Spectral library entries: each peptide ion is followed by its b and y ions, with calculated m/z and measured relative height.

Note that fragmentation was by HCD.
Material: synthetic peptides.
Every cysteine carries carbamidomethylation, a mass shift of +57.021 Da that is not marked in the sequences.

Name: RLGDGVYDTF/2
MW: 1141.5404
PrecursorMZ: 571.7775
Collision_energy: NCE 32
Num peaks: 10
166.0863 50 y1
267.1339 28 y2
270.1924 1 b2
442.2408 22 b4
489.2380 3 b9(2+)
499.2623 18 b5
598.3307 79 b6
761.3940 35 b7
876.4210 100 b8
977.4687 19 b9

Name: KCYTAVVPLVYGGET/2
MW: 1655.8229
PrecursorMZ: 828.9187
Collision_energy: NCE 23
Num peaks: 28
120.0655 1 y1
249.1081 4 y2
306.1296 2 y3
363.1510 9 y4
452.1962 2 b3
460.2390 3 b8(2+)
516.7809 4 b9(2+)
526.2144 35 y5
553.2439 2 b4
566.3152 14 b10(2+)
624.2810 5 b5
625.2828 7 y6
647.8469 5 b11(2+)
676.3575 6 b12(2+)
704.8683 7 b13(2+)
723.3494 34 b6
738.3668 1 y7
769.3896 14 b14(2+)
822.4178 100 b7
835.4196 80 y8
919.4706 1 b8
934.4880 20 y9
1032.5547 12 b9
1033.5564 4 y10
1131.6230 36 b10
1294.6864 9 b11
1351.7079 2 b12
1408.7294 2 b13

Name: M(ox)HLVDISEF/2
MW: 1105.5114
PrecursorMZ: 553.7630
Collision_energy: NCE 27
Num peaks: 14
166.0863 100 y1
285.1016 12 b2
295.1288 7 y2
306.6441 2 b5(2+)
363.1862 2 b6(2+)
382.1609 6 y3
398.1856 21 b3
406.7022 5 b7(2+)
471.2235 4 b8(2+)
497.2541 18 b4
612.2810 39 b5
725.3651 53 b6
812.3971 26 b7
941.4397 36 b8

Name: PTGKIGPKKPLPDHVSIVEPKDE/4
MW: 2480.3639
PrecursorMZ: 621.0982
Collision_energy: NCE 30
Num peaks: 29
148.0604 15 y1
199.1077 24 b2
256.1292 4 b3
263.0874 16 y2
384.2242 13 b4
390.2423 5 b8(2+)
391.1823 11 y3
454.2898 22 b9(2+)
488.2351 100 y4
489.6208 21 b14(3+)
497.3082 11 b5
522.6436 16 b15(3+)
551.6543 23 b16(3+)
554.3297 6 b6
559.3582 4 b11(2+)
589.3489 5 b17(3+)
617.2777 5 y5
665.3860 4 b19(3+)
682.8383 5 y12(2+)
716.3461 12 y6
733.9276 7 b14(2+)
779.4774 12 b8
783.4617 4 b15(2+)
826.9778 8 b16(2+)
829.4302 4 y7
883.5198 6 b17(2+)
907.5724 6 b9
916.4622 20 y8
1015.5306 3 y9

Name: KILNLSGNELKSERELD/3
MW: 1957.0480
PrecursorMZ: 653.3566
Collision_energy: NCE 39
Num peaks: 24
134.0448 6 y1
242.1863 12 b2
247.1288 4 y2
355.2704 8 b3
438.7247 4 y7(2+)
532.2725 25 y4
559.7880 4 y9(2+)
582.3973 2 b5
645.3203 8 y11(2+)
661.3151 12 y5
688.8362 15 y12(2+)
745.3783 12 y13(2+)
748.3472 100 y6
802.3997 4 y14(2+)
840.4938 8 b8
858.9418 4 y15(2+)
876.4421 54 y7
969.5364 6 b9
989.5262 29 y8
1118.5688 10 y9
1232.6117 6 y10
1289.6332 15 y11
1376.6652 23 y12
1489.7493 2 y13

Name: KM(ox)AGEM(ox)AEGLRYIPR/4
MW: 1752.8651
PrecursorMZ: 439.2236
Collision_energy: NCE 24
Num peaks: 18
267.1230 3 b5(2+)
272.1717 4 y2
276.1376 2 b2
340.6407 13 b6(2+)
347.1747 3 b3
376.1593 2 b7(2+)
404.1962 4 b4
407.8851 7 y10(3+)
409.2558 1 y6(2+)
437.7665 42 y7(2+)
493.5855 1 y13(3+)
502.2878 49 y8(2+)
533.2388 29 b5
537.8063 100 y9(2+)
611.3240 12 y10(2+)
680.2742 6 b6
685.3156 1 b12(2+)
751.3113 3 b7

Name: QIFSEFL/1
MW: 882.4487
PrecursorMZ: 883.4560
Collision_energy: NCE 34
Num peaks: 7
132.1019 16 y1
242.1499 100 b2
279.1703 37 y2
389.2183 48 b3
476.2504 7 b4
605.2930 20 b5
752.3614 7 b6

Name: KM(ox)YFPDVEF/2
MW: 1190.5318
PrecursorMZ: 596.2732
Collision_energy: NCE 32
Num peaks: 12
166.0863 100 y1
276.1376 6 b2
295.1288 8 y2
399.6782 3 b6(2+)
439.2010 6 b3
586.2694 40 b4
606.2770 10 y5
683.3221 3 b5
753.3454 3 y6
798.3491 98 b6
897.4175 49 b7
1026.4601 18 b8

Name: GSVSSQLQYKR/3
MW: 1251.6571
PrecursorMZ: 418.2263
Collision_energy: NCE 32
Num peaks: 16
145.0608 16 b2
175.1190 29 y1
244.1292 2 b3
303.2139 12 y2
331.1612 2 b4
354.2136 8 y5(2+)
418.2429 16 y6(2+)
461.7589 41 y7(2+)
466.2773 41 y3
505.2749 100 y8(2+)
554.8091 9 y9(2+)
594.3358 63 y4
707.4199 65 y5
835.4785 18 y6
922.5105 10 y7
1009.5425 7 y8

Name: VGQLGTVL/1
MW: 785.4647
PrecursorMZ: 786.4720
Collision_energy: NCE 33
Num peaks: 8
157.0972 7 b2
231.1703 7 y2
285.1557 100 b3
398.2398 19 b4
455.2613 7 b5
502.3235 5 y5
556.3090 13 b6
655.3774 11 b7

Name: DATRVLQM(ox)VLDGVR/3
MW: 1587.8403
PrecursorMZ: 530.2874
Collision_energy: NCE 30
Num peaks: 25
175.1190 7 y1
187.0713 9 b2
272.1479 1 b5(2+)
280.1635 3 y5(2+)
288.1190 1 b3
328.6899 4 b6(2+)
331.2088 44 y3
392.7192 25 b7(2+)
403.2155 3 y7(2+)
444.2201 7 b4
446.2358 55 y4
466.2369 51 b8(2+)
467.2448 6 y8(2+)
515.7711 2 b9(2+)
543.2885 14 b5
559.3198 100 y5
651.3715 4 y11(2+)
656.3726 29 b6
658.3882 40 y6
701.8954 24 y12(2+)
784.4312 31 b7
805.4236 16 y7
931.4666 21 b8
933.4822 4 y8
1030.5350 7 b9